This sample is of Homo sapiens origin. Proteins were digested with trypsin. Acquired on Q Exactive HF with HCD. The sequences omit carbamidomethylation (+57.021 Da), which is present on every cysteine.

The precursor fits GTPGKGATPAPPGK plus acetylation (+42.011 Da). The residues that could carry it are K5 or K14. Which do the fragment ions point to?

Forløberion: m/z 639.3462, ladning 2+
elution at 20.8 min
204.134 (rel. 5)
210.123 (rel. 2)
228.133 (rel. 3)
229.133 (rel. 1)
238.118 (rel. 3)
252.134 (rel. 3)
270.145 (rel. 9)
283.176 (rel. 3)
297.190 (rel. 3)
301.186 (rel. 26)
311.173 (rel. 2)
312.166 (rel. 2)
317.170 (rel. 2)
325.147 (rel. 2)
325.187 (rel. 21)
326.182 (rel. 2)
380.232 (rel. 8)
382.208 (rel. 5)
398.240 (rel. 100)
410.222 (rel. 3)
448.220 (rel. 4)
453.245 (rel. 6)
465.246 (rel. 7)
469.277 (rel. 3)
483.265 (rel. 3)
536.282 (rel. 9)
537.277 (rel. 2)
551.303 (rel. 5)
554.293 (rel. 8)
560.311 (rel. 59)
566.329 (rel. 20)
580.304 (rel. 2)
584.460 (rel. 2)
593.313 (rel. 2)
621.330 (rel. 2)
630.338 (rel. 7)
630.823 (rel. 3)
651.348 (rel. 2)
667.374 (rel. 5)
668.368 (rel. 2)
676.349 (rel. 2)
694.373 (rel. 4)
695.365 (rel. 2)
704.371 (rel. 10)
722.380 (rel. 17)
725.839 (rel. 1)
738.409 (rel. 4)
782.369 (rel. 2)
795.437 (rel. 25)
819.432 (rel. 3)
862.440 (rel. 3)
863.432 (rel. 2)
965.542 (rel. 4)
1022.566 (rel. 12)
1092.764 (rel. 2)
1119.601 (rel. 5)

The observation of y3+ at 301.186, y4+ at 398.240 and y9+ at 795.437 is consistent with K5 and inconsistent with K14. Localized to K5: GTPGK[Acetyl]GATPAPPGK.

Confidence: secure, 99%
What each peak is: 204.13: y2+ | 228.13: a3+ | 238.12: b3-H2O+ | 252.13: int PPG | 270.15: int ATP | 283.18: y3-H2O+ | 301.19: y3+ | 325.19: y7-H2O++ | 380.23: y4-H2O+ | 382.21: int PGK[Acetyl]G | 398.24: y4+ | 453.25: int PGK[Acetyl]GA | 465.25: b5-H2O+ | 469.28: y5+ | 551.30: y12-H2O++ | 554.29: int PGK[Acetyl]GAT | 560.31: y12++ | 566.33: y6+ | 630.34: prec-H2O++ | 667.37: y7+ | 738.41: y8+ | 795.44: y9+ | 862.44: b10-H2O+ | 863.43: b10-NH3+ | 965.54: y10+ | 1022.57: y11+